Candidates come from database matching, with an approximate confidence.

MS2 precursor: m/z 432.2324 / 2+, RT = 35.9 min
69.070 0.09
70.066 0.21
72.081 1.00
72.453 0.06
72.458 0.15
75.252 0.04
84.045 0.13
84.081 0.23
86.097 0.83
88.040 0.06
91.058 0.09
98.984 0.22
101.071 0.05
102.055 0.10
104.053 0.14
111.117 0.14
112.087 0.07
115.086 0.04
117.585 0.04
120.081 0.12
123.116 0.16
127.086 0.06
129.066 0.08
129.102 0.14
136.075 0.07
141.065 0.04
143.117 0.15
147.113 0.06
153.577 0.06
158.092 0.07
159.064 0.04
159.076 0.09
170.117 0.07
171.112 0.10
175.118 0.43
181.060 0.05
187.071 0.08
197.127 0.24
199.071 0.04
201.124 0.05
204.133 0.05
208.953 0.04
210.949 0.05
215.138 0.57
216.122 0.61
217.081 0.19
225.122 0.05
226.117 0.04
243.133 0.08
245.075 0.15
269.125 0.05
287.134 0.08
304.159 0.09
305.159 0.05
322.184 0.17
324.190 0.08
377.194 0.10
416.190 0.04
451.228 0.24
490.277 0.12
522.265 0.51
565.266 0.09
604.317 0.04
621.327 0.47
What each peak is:
- 175.118: y(1)
- 304.159: y(2)
- 451.228: y(3)
- 522.265: y(4)
- 621.327: y(5)
- 243.133: b(2)
- 158.092: y(1)-17
- 287.134: y(2)-17
- 225.122: b(2)-18
- 324.190: b(3)-18
- 102.055: a(1)
- 215.138: a(2)
- 143.117: int. VA-28
- 171.112: int. VA
- 72.081: imm V
- 84.045: imm E-18
- 86.097: imm L/I
- 112.087: imm R-17
- 120.081: imm F
ID: EIVAFER 0.99
Mods: none; Formula: C39H62N10O12; Calculated monoisotopic mass: 862.4549 Da; Error: -5.3 ppm; Bond coverage: 5 of 6; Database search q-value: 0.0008; Taxon: Nitrospira moscoviensis; Residues whose order the peaks leave open: E1-I2

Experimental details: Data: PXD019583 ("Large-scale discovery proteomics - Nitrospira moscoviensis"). Derived from Nitrospira moscoviensis. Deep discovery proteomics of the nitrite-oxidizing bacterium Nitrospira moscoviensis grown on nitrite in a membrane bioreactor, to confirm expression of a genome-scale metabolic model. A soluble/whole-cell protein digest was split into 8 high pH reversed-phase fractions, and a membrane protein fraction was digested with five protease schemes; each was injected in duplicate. Recorded for this sample: run type: fraction series; strain: M-1; genome: NZ_CP011801.1; material: cells; medium: NOB mineral salts medium with nitrite; setting: membrane bioreactor, steady state; extract: soluble protein fraction, high pH reversed-phase fractionated; fraction: high pH fraction 2. Protease used: trypsin. Acquisition was done on Q Exactive.